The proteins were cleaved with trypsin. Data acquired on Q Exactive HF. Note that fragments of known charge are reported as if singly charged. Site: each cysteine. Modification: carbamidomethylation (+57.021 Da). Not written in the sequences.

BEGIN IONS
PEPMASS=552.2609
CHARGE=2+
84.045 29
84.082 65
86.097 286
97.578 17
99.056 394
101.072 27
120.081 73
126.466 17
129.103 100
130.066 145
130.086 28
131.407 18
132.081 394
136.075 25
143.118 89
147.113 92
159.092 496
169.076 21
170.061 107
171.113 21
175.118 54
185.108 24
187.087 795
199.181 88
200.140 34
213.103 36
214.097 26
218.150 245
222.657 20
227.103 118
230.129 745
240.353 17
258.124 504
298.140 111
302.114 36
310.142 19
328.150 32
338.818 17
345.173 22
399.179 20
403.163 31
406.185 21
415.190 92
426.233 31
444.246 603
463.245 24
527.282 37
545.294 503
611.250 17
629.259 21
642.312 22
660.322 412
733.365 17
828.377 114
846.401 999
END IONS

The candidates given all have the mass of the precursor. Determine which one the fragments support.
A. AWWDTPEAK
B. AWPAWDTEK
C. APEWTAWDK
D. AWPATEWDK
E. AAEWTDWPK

AWWDTPEAK (A). For the b and y ions, the match counts are 7 for A, 4 for B, 2 for C, 3 for D and 1 for E.

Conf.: confident
Fragment matches: 84.045 -> immonium E-H2O, 84.082 -> immonium K-NH3, 129.103 -> y(1)-H2O+, 130.086 -> y(1)-NH3+, 147.113 -> y(1)+, 159.092 -> immonium W, 200.140 -> y(2)-H2O+, 218.150 -> y(2)+, 227.103 -> PE internal, 230.129 -> a(2)+, 258.124 -> b(2)+, 298.140 -> PEA internal, 302.114 -> WD internal, 310.142 -> TPE-H2O internal, 328.150 -> TPE internal, 403.163 -> WDT internal, 415.190 -> y(7)-NH3++, 426.233 -> y(4)-H2O+, 444.246 -> y(4)+, 527.282 -> y(5)-H2O+, 545.294 -> y(5)+, 642.312 -> y(6)-H2O+, 660.322 -> y(6)+, 846.401 -> y(7)+